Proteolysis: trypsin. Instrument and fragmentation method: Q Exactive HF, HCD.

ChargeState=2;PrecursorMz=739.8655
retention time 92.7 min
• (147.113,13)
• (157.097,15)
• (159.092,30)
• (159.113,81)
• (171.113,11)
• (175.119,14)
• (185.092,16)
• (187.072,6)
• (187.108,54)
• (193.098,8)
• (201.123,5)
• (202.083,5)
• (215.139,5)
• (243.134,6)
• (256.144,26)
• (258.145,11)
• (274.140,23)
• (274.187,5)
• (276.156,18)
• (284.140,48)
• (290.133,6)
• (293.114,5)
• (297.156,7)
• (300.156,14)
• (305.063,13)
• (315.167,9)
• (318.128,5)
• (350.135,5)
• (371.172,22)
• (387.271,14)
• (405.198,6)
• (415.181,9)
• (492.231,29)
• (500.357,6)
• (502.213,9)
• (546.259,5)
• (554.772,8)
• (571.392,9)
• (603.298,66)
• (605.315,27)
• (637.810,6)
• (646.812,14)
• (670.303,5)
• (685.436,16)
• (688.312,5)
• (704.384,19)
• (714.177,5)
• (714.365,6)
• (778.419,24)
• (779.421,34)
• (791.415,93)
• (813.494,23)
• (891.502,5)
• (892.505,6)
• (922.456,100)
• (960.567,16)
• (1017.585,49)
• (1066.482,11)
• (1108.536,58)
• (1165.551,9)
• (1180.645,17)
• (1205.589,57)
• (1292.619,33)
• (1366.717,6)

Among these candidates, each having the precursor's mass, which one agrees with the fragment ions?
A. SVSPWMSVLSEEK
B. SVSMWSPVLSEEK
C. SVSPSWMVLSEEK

Answer: A

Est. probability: 0.99
Identified fragments:
y1+ 147.113
int SP-CO 157.097
immonium W 159.092
a2+ 159.113
int SP 185.092
b2+ 187.108
int LS 201.123
int PW-CO 256.144
y2-H2O+ 258.145
b3+ 274.140
y2+ 276.156
int PW 284.140
int WM-CO 290.133
int WM 318.128
int SPW 371.172
y3+ 405.198
int PWM 415.181
y4+ 492.231
int SPWM 502.213
y9-NH3++ 546.259
y9++ 554.772
y10++ 603.298
y5+ 605.315
y11-H2O++ 637.810
y11++ 646.812
b6-H2O+ 670.303
b6+ 688.312
y6+ 704.384
int PWMSVL 714.365
y7+ 791.415
y8+ 922.456
y9+ 1108.536
y10+ 1205.589
y11+ 1292.619